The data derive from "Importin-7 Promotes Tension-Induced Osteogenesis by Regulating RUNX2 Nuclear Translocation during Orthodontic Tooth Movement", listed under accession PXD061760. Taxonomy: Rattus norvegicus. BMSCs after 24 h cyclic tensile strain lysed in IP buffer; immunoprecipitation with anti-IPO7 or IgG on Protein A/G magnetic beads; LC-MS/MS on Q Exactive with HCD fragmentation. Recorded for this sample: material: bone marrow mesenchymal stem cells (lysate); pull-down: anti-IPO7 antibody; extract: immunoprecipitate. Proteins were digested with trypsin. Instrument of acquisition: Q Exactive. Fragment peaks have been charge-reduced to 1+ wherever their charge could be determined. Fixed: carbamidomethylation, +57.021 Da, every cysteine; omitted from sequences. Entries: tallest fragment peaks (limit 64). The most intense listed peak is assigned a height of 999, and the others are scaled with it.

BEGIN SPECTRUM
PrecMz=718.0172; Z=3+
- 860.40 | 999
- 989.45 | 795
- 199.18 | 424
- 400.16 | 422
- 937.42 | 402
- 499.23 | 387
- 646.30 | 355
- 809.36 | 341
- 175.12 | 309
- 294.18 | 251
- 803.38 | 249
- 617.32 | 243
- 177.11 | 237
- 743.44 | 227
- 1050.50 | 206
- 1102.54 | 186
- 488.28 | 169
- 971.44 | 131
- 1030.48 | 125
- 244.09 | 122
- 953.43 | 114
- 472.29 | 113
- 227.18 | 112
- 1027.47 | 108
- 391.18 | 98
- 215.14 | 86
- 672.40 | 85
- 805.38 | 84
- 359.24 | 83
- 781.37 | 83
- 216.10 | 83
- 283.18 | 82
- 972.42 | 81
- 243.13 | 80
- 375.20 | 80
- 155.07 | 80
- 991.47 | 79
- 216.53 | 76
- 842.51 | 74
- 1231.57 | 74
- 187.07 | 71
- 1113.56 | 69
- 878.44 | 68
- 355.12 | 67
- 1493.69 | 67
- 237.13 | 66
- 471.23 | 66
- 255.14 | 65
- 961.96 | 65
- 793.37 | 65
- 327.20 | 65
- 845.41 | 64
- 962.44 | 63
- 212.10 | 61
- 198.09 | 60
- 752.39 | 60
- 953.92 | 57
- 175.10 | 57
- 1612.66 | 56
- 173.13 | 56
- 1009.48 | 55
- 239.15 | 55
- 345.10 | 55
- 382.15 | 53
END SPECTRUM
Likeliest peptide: N[Deamidated]FHVFYQLLEGGEEEALR, strong
Formula: C98H142N24O31
Backbone bonds with an ion: 13 of 17
Taxon: Rattus norvegicus
Neutral mass: 2151.030 Da
Order taken from the database: N1-H3, G12-E13, A16-L17
Peaks accounted for: 175.12 (y1) | 187.07 (int(EG)) | 199.18 (int(LL-CO)) | 215.14 (int(LE-CO)) | 227.18 (int(LL)) | 237.13 (int(HV)) | 243.13 (int(LE)) | 244.09 (int(EGG)) | 359.24 (y3) | 382.15 (b3-H2O) | 400.16 (b3) | 488.28 (y4) | 499.23 (b4) | 617.32 (y5) | 646.30 (b5) | 781.37 (a6) | 803.38 (y7) | 809.36 (b6) | 860.40 (y8) | 937.42 (b7) | 971.44 (y9-H2O) | 972.42 (y9-NH3) | 989.45 (y9) | 1050.50 (b8) | 1102.54 (y10)